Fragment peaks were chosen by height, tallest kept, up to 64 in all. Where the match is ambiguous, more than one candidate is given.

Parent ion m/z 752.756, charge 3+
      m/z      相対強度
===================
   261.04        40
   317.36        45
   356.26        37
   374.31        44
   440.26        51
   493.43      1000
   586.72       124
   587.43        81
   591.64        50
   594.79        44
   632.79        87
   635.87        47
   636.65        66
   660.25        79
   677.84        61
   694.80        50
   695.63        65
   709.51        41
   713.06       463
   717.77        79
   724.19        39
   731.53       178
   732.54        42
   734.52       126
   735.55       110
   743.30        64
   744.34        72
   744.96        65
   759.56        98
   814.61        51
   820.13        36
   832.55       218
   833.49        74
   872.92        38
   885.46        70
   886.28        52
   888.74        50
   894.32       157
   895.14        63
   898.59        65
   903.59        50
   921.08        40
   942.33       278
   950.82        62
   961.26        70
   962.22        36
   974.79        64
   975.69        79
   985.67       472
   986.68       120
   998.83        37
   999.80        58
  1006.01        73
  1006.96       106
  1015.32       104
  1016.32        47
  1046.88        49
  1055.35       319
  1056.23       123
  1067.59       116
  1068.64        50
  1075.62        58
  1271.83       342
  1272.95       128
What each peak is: 759.56: y7; 985.67: y9 +PE; 493.43: y9 2+; 591.64: y11 2+ +PV; 713.06: y14 2+ +AGD; 820.13: y16 2+ +IT; 942.33: y18 2+ +PF; 998.83: y19 2+ +I; 374.31: b3 +LFI; 731.53: b6 +PFI; 832.55: b7 +T; 903.59: b8 +A; 1075.62: b10 +GD; 586.72: b11 2+ +P; 1271.83: b12 +V; 1055.35: b20 2+; 1067.59: y10-NH3; 356.26: b3-H2O; 814.61: b7-H2O; 732.54: b6 isotope; 986.68: y9 isotope; 1068.64: y10-NH3 isotope; 1272.95: b12 isotope
Possible peptides:
1. LFIPFITAGDPVPEVSIELAK (prob. 0.99)
Modified residues: none
Calculated mass: 2255.2453 Da
Explained intensity: 61%
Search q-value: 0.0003
Protein match: Tryptophan synthase alpha chain (trpA, P07601)
Neutral mass: 2255.246 Da
Residues the ladder does not order: L1-F2, P4-F5, G9-D10, P13-E14, V15-A20

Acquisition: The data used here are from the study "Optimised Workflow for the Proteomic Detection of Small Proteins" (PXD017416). Sample from Bacillus subtilis subsp. subtilis str. 168. The sample: strain: 168 trp+; material: cells (intracellular proteins); extract: Lys-C digest; method: LTQ Orbitrap Elite, CID. Frag. method: CID. Fragment m/z values are accurate only to about 0.5.